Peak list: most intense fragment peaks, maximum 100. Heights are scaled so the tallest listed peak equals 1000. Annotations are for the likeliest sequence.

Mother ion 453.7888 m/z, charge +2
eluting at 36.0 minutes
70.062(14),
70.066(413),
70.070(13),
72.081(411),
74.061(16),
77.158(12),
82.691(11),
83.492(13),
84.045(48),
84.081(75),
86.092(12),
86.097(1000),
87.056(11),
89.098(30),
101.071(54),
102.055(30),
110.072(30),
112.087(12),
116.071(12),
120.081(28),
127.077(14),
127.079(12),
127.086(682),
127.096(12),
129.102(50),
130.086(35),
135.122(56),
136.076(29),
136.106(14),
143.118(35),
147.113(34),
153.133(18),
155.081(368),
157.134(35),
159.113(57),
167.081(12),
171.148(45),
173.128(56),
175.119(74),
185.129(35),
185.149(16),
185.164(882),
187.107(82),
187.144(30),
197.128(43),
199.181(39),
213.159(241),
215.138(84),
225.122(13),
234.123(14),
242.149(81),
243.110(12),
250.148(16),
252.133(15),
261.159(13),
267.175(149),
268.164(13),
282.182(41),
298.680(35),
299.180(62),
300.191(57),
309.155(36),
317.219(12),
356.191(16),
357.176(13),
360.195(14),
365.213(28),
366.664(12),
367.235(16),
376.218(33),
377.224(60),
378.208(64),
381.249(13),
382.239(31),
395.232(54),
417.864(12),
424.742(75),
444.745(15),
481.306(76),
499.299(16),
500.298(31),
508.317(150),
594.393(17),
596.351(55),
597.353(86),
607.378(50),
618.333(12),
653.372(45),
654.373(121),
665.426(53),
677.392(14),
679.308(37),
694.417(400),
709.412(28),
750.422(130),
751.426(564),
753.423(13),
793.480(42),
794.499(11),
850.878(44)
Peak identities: 86.097 -> imm. L/I | 185.164 -> a(2) | 72.081 -> imm. V | 694.417 -> y(6) | 213.159 -> b(2) | 508.317 -> y(4) | 267.175 -> y(2) | 187.107 -> int(VS) | 242.149 -> int(LQ) | 378.208 -> y(3)-17 | 377.224 -> y(3)-18 | 300.191 -> b(3) | 159.113 -> int(VS-28) | 135.122 -> y(1)-18 | 395.232 -> y(3) | 101.071 -> imm. Q | 607.378 -> y(5) | 84.045 -> imm. Q-17 | 793.480 -> y(7) | 282.182 -> b(3)-18 | 153.133 -> y(1) | 356.191 -> int(LQN) | 250.148 -> y(2)-17 | 677.392 -> y(6)-17 | 136.106 -> y(1)-17 | 381.249 -> b(4)-18 | 243.110 -> int(QN) | 87.056 -> imm. N
Possible peptides:
1. LVSVLQNK(+6.02) - 99%
Modifications: a heavy SILAC label on K8
Calculated mass: 905.5641 Da
Error: -1.2 ppm
Share of listed intensity explained: 49%
Bond coverage: 7 of 7
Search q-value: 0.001
Source protein: Alanine--tRNA ligase, cytoplasmic (Aars1, Q8BGQ7)
Position in protein: 247-254
Protein's organism: Mus musculus
Precursor neutral mass: 905.563 Da

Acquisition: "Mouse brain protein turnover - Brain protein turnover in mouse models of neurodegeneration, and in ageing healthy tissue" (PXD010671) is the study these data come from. Taxonomy: Mus musculus. The study combines metabolic labelling of live mice with heavy lysine (K6) and proteomic profiling to measure protein turnover and abundance in brain and spinal cord. Mouse models of neurodegeneration (TgCRND8, App NL-F knockin, SOD1-G93A) at presymptomatic and symptomatic ages are compared with age-matched wild-type mice, and ageing wild-type mice are also compared. Mice fed 13C6-lysine diet for 6-8 days; tissue fractionated, proteins detergent-extracted, SDS-PAGE, 16 gel slices in-gel trypsin digested; nanoLC C18 120 min gradient, Q Exactive Plus DDA HCD; SILAM turnover and label-free quantification in MaxQuant. The sample: medium: heavy lysine (13C6-lysine) diet. Protein digestion was performed with trypsin. The spectra were recorded with HCD fragmentation.